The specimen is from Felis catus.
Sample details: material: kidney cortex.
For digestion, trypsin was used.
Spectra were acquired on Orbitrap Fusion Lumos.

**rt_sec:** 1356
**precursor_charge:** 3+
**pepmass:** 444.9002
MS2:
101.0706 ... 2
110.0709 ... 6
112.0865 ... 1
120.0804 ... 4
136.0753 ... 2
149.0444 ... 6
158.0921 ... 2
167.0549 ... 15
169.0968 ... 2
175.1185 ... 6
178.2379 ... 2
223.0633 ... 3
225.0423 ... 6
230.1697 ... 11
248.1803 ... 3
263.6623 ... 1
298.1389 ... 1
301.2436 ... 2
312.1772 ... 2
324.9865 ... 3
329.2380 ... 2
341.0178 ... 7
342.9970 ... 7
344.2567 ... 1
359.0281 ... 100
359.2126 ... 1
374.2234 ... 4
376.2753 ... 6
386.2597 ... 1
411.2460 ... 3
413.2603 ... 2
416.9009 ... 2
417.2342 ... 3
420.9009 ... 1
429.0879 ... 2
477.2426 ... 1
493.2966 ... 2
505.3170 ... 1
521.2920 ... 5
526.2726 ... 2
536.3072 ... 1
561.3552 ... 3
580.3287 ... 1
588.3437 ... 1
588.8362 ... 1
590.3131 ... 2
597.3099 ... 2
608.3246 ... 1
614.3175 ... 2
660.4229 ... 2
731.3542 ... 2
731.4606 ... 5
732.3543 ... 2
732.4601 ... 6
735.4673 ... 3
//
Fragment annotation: y1 +R 175.12, y2 +H 312.18, y3 +V 411.25, y4 +D 526.27, y5 +A 597.31, b2 +(+229.16)-GS 374.22, b3 +F 521.29, b4 +S 608.32, y1-17 158.09, b4-18 590.31, a3 493.30, a4 580.33, imm Q 101.07, imm H 110.07, imm R-17 112.09, imm F 120.08, cleaved tag 230.17
Ranking:
1. (+229.16)-GSFSQADVHR, very strong, 99%
Modifications: a TMT 6/10/11-plex tag on the N-terminus
Chemical formula: C54[13C]4H90N17[15N]O18
Monoisotopic mass: 1331.6785 Da
Mass error: +0.2 ppm
Bonds covered: 8 of 9
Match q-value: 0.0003
Species: Felis catus